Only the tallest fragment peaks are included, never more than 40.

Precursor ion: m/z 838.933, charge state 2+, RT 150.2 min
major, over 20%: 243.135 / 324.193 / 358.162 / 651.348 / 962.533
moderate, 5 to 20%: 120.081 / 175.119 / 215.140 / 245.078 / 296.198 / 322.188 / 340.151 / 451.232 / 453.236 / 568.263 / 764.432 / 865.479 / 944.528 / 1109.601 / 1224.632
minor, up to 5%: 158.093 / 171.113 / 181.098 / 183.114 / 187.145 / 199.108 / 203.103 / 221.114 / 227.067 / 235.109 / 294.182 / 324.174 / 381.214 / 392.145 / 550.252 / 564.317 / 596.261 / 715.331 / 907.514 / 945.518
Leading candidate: [-17.0265]-QVLEDFPTISLEFR (0.99)
Modifications: cyclisation to pyroglutamate on the N-terminus
Theoretical neutral mass: 1675.8457 Da
Protein: Squalene synthase (fdft1, A0A8C4F7X0)
Position in protein: 120-133
Organism: Dicentrarchus labrax
Precursor neutral mass: 1675.851 Da
Order taken from the database: Q1-L3
Annotation:
imm. F 120.081
y(1)-NH3 158.093
PT-CO internal 171.113
y(1) 175.119
PT-H2O internal 181.098
a(2) 183.114
TI-CO internal 187.145
PT internal 199.108
TI internal 215.140
ED-H2O internal 227.067
LE internal 243.135
ED internal 245.078
a(3) 296.198
y(2) 322.188
b(3) 324.193
LED-H2O internal 340.151
LED internal 358.162
EDF internal 392.145
y(3) 451.232
b(4) 453.236
b(5)-H2O 550.252
y(4) 564.317
b(5) 568.263
y(5) 651.348
b(6) 715.331
y(6) 764.432
y(7) 865.479
y(8)-H2O 944.528
y(8) 962.533
y(9) 1109.601
y(10) 1224.632

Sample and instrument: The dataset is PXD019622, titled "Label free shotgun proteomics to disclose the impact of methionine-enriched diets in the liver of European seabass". The biological material was derived from Dicentrarchus labrax. Recorded for this sample: material: liver; time: 85 days of feeding. The proteins had been digested by trypsin. The mass spectrometer was Q Exactive.